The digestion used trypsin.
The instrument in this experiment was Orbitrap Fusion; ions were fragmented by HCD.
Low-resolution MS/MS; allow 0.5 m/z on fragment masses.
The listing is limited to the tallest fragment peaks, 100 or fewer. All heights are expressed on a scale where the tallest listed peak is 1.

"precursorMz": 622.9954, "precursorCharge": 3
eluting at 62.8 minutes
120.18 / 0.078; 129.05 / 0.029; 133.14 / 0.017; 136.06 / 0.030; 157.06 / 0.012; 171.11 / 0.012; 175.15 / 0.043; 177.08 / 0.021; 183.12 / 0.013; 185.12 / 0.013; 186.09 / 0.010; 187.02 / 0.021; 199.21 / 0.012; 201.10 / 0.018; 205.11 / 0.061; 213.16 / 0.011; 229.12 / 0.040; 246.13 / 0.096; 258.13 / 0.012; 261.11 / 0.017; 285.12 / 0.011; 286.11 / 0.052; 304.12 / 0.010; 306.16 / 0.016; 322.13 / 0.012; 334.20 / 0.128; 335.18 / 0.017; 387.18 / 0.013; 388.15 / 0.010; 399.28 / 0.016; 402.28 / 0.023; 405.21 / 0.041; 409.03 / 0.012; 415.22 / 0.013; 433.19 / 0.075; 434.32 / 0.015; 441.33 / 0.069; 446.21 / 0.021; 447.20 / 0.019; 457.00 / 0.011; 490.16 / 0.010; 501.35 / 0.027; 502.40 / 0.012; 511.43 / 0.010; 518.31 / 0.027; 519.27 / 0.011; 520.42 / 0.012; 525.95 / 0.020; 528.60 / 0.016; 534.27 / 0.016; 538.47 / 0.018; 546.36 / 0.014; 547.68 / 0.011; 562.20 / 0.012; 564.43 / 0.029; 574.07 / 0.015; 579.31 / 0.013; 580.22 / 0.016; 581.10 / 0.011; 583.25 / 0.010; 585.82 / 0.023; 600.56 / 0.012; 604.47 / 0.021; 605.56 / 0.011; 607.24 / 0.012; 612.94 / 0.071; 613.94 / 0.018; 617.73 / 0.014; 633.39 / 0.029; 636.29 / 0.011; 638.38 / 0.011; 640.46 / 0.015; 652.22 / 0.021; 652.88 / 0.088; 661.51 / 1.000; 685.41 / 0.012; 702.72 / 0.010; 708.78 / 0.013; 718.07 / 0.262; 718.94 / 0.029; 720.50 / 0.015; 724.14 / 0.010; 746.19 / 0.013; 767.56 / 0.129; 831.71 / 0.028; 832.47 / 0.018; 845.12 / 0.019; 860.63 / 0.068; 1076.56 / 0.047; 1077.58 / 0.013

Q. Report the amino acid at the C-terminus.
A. Arginine (R)

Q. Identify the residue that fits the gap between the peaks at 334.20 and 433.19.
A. That is a gap of 98.99, so it matches valine (V) (residue mass 99.07).

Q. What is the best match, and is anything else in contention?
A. FGEVIPPGLPREEAEAR, 99%

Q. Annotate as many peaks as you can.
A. {"661.51": "y12(2+)", "718.07": "y13(2+)", "767.56": "y14(2+)", "334.20": "b3", "246.13": "y2", "433.19": "b4", "612.94": "y11(2+)", "205.11": "b2", "175.15": "y1", "405.21": "a4", "229.12": "y2-NH3", "564.43": "y10(2+)", "518.31": "a5", "187.02": "b2-H2O", "177.08": "a2", "446.21": "y4", "434.32": "b4 M+1"}

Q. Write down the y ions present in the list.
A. y1, y2, y4, y10, y11, y12, y13 and y14.

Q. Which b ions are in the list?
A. b2, b3 and b4.

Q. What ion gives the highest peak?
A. Identity of m/z 661.51: y12(2+) - the last 12 residues (PPGLPREEAEAR), charge 2+.